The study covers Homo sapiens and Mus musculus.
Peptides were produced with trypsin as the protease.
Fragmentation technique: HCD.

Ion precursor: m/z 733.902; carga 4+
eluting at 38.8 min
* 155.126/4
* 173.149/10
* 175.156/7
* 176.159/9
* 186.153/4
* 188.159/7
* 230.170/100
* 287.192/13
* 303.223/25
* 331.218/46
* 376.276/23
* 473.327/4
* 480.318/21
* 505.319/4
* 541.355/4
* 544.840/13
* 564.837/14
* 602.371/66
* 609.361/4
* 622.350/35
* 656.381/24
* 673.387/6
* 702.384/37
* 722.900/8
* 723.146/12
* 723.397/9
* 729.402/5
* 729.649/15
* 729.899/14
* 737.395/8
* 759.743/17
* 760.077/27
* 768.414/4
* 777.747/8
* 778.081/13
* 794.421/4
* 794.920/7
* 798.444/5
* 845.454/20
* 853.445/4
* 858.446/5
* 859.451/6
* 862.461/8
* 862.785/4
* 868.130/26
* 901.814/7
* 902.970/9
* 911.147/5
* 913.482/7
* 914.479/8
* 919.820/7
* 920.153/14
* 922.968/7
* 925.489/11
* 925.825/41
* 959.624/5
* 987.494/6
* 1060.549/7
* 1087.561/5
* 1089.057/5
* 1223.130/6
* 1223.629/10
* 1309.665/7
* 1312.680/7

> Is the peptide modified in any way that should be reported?
Yes: a TMT 6/10/11-plex tag on the N-terminus, a TMT 6/10/11-plex tag on K5, a TMT 6/10/11-plex tag on K14 and a TMT 6/10/11-plex tag on K17.

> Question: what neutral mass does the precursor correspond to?
2931.579 Da, i.e. (m/z − 1.00728) × 4.

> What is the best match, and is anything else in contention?
[TMT6plex]-TPLDK[TMT6plex]DDTENQEEK[TMT6plex]PEK[TMT6plex]
Assignment confidence: high
Other possibilities: none found

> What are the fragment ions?
cleaved tag (230.170), y3 (602.371), b1 (331.218), b7^2+ (622.350), y13^3+ isotope (760.077), y16^3+ (868.130), a1 (303.223), b4 (656.381), y1 (376.276), y4^2+ (480.318), y10^2+ (845.454), y13^3+ (759.743), parent-NH3^4+ (729.649), b6^2+ (564.837), parent-NH3^4+ isotope (729.899), y5^2+ (544.840), b14^3+ isotope (778.081), y11^2+ (902.970), b9^2+ (737.395), b14^3+ (777.747), b10^2+ isotope (794.920), internal-PLDK[TMT6plex]DD (913.482), b12^2+ (922.968), y7^2+ (673.387), b13^2+ (987.494), parent-H2O^4+ (729.402), b11^2+ (858.446), y4 (959.624), y6^2+ (609.361), b10^2+ (794.421), b3 (541.355), y2 (505.319)

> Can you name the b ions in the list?
b1, b3, b4, b6, b7, b9, b10, b11, b12, b13 and b14.

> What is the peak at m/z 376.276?
The ion y1 gives the peak at m/z 376.276; it corresponds to the last residue (K), charge 1+.

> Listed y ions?
y1, y2, y3, y4, y5, y6, y7, y10, y11, y13 and y16.